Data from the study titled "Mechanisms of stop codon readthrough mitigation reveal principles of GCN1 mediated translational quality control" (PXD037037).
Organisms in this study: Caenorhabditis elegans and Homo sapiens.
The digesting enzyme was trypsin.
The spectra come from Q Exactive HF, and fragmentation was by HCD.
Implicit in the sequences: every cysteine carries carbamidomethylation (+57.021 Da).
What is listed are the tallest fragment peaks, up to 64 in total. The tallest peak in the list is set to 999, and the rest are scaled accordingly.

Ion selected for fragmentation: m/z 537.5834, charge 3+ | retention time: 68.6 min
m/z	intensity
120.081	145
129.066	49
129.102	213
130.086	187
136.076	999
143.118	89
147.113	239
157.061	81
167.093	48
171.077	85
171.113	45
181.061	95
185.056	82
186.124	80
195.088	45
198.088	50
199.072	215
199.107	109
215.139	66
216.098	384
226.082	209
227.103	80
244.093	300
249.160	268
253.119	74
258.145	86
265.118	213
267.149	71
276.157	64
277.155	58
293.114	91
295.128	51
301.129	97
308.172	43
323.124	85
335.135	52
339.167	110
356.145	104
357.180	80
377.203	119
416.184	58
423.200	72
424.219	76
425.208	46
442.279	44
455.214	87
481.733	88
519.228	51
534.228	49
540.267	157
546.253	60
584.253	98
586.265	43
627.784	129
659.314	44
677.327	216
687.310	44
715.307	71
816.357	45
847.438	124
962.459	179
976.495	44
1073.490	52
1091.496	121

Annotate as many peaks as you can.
{"y1": 147.113, "y2": 276.157, "y3": 377.203, "y4": 540.267, "y5": 677.327, "y5++": 339.167, "y7": 847.438, "y7++": 424.219, "y8": 962.459, "y8++": 481.733, "y9": 1091.496, "y9++": 546.253, "y10++": 627.784, "b2": 244.093, "b3": 357.180, "y1-H2O": 129.102, "y1-NH3": 130.086, "y2-H2O": 258.145, "y5-H2O": 659.314, "y9-H2O": 1073.490, "b2-H2O": 226.082, "a2": 216.098, "internal GI-CO": 143.118, "internal GI": 171.113, "internal LY-CO": 249.160, "internal YT": 265.118, "internal LY": 277.155, "internal YE": 293.114, "internal HY": 301.129, "internal GIH": 308.172, "internal DGIH": 423.200, "imm(Y)": 136.076}

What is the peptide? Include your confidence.
NELYEDGIHYTEK - very strong, 99%

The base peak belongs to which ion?
Peak at m/z 136.076, assigned imm(Y): the immonium ion of tyrosine.

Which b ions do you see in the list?
b2 and b3.

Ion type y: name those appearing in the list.
y1, y2, y3, y4, y5, y7, y8, y9 and y10.

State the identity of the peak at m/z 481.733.
The m/z 481.733 peak is y8++, meaning the last 8 residues (DGIHYTEK), charge 2+.